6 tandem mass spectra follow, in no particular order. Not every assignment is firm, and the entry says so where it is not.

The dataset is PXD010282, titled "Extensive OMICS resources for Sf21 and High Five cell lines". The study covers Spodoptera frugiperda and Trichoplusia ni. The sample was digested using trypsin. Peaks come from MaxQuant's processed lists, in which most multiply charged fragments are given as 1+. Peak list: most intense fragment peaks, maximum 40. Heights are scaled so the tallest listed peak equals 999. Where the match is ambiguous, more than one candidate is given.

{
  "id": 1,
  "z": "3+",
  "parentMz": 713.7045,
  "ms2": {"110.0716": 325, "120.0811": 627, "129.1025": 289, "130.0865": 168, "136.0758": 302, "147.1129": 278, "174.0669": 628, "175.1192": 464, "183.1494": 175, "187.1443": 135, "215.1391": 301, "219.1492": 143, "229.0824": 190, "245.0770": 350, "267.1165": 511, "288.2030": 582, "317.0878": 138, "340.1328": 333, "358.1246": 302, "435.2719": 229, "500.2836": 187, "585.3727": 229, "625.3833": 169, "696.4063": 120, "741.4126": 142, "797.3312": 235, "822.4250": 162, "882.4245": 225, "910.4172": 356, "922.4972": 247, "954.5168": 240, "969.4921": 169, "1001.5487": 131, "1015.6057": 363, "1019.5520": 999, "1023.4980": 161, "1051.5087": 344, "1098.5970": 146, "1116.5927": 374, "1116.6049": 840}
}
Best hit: W[+31.9898]QQHQGLLPPGTTIDLFR - 35%; or another sequence or form - 65%
Interpreted peaks: y9 1019.5520; y10 1116.6049; Imm-F 120.0811; y1 175.1192; b7 910.4172; Imm-H 110.0716; y8 922.4972; b6 797.3312; y3 435.2719; a7 882.4245; b8 1023.4980; y10-H2O 1098.5970; y9-H2O 1001.5487

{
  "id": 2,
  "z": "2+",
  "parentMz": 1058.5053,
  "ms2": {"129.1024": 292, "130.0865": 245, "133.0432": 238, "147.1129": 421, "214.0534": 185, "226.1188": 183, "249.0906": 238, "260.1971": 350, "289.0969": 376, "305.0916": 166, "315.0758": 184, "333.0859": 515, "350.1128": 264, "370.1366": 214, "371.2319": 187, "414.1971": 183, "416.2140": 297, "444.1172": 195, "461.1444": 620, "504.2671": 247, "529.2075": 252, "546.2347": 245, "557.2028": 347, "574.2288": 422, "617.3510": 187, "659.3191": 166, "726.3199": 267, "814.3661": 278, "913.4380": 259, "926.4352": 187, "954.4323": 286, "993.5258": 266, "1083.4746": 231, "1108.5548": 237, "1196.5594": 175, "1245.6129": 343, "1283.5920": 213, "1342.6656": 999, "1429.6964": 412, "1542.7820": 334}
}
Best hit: N[+0.9840]GC[+57.0215]QILSPHDYNVLDEIK - 99%
Interpreted peaks: y11 1342.6656; b4 461.1444; b3 333.0859; b5 574.2288; y1 147.1129; y12 1429.6964; int. C[+57.0215]Q 289.0969; y2 260.1971; b5-NH3 557.2028; y10 1245.6129; y13 1542.7820; y1-H2O 129.1024; int. PHDYNV 726.3199; y8 993.5258; y4 504.2671; y1-NH3 130.0865; a5 546.2347; Imm-C(cam) 133.0432; y9 1108.5548; b4-NH3 444.1172; y3-H2O 371.2319; y5 617.3510; b3-H2O 315.0758; a3 305.0916

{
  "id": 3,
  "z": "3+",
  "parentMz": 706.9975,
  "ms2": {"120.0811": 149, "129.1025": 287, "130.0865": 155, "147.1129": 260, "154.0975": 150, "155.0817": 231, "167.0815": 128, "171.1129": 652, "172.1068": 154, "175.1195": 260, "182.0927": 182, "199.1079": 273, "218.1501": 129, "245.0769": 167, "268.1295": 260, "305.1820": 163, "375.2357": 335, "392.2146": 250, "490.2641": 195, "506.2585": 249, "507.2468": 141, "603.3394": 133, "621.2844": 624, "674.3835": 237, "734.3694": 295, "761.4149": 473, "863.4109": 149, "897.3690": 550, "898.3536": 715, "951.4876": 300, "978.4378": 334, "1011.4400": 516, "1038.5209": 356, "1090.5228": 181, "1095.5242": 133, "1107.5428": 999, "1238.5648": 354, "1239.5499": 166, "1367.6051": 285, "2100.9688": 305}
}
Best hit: QAEAERDDLLDELN[+0.9840]NSSAK - 60%; or QAEAERDDLLDELNN[+0.9840]SSAK - 40%
Interpreted peaks under the best match: b8-NH3 898.3536; y6 621.2844; b8-H2O 897.3690; b9-NH3 1011.4400; b11-H2O 1238.5648; y9 978.4378; y7 734.3694; y1-H2O 129.1025; b12-H2O 1367.6051; y1 147.1129; y4 392.2146; y5 506.2585; b2-H2O 182.0927; int. DE 245.0769; b11-NH3 1239.5499; y3 305.1820; y1-NH3 130.0865; a2 172.1068; y8 863.4109; y2 218.1501

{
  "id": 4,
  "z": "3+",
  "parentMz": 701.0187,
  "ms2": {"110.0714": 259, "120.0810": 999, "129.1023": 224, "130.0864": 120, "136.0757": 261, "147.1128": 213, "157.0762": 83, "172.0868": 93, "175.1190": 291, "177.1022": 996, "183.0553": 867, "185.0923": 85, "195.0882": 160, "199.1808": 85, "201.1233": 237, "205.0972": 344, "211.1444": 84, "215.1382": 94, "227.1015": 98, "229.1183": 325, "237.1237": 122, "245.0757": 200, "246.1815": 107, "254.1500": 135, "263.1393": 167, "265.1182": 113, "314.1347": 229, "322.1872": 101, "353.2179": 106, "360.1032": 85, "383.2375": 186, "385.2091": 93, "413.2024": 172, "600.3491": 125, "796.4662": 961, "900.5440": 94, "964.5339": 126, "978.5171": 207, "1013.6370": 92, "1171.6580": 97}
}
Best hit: GFLDEDEFALAM[+15.9949]HLIHVK - 90%
Interpreted peaks: Imm-F 120.0810; a2 177.1022; b2 205.0972; Imm-H 110.0714; y1-H2O 129.1023; y1 147.1128; y3 383.2375; y8 964.5339; y1-NH3 130.0864; y2 246.1815; y8-CH4SO 900.5440; y9-CH4SO 1013.6370; int. DED 360.1032

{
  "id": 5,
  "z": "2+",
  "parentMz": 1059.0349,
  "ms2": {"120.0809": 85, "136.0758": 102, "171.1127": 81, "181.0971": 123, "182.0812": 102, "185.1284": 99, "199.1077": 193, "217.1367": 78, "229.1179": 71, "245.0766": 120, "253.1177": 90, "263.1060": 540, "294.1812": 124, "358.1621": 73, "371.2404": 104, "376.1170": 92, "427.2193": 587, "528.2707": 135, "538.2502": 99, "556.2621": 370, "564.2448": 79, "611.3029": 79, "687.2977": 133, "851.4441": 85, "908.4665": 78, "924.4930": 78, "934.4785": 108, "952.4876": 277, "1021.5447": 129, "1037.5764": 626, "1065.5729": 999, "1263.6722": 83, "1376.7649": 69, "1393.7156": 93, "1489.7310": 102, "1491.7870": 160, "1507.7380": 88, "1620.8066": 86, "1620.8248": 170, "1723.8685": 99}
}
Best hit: LTRPGYYTIPTLDEMIAY - 99%
Interpreted peaks: b9 1065.5729; a9 1037.5764; int. PTLD 427.2193; int. PTLDE 556.2621; b8 952.4876; b14 1620.8248; b13 1491.7870; int. PTLDEM 687.2977; b8-H2O 934.4785; b3 371.2404; y1 182.0812; Imm-Y 136.0758; int. DEM 376.1170; y2 253.1177; b7 851.4441; b11 1263.6722; a8 924.4930; int. LDE 358.1621; b12 1376.7649

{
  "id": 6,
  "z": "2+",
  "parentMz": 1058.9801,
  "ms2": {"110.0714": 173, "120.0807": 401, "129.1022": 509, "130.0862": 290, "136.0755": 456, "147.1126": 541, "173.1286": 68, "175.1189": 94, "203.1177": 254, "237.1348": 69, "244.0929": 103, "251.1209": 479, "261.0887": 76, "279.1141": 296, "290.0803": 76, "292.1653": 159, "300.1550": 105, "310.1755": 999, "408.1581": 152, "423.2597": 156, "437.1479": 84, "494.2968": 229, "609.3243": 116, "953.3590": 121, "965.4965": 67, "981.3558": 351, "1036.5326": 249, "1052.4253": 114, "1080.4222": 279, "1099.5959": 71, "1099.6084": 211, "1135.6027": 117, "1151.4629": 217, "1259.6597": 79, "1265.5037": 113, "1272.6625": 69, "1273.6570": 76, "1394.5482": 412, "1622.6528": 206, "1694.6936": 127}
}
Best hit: FMEC[+57.0215]FEHVANEIDAIYK as its M+1 isotope - 99%
Interpreted peaks: y2 310.1755; y1 147.1126; y1-H2O 129.1022; a2 251.1209; Imm-Y 136.0755; b11 1394.5482; Imm-F 120.0807; b7 981.3558; b2 279.1141; y1-NH3 130.0862; b8 1080.4222; y9 1036.5326; y4 494.2968; b9 1151.4629; b13 1622.6528; Imm-H 110.0714; y2-H2O 292.1653; y3 423.2597; b3 408.1581; a7 953.3590; y10 1135.6027; y5 609.3243; a8 1052.4253; b10 1265.5037; int. IDA 300.1550; int. NE 244.0929; int. EC[+57.0215]F 437.1479; int. ME 261.0887; y11 iso1 1273.6570; int. EC[+57.0215] 290.0803; y11 1272.6625; int. HV 237.1348; y8 965.4965